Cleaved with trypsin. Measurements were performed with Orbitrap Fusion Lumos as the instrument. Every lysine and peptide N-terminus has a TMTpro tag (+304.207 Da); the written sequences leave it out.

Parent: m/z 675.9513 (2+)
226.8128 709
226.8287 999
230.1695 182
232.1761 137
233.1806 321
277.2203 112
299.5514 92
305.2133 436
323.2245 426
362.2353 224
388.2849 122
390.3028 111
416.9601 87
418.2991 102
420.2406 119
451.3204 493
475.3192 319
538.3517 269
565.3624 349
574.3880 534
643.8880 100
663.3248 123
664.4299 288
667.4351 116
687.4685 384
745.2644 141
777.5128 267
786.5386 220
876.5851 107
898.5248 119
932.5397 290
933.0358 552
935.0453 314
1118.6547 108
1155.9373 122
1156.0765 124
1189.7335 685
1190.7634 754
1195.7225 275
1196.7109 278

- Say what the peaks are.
  - 305.21: cleaved tag
- 362.24: b1+
- 451.32: y1+
- 475.32: b2+
- 565.36: y2+
- 574.39: b3+
- 664.43: y3+
- 667.44: p-NH3++
- 687.47: b4+
- 777.51: y4+
- 786.54: b5+
- 876.59: y5+

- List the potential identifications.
  GIVIVNK, confident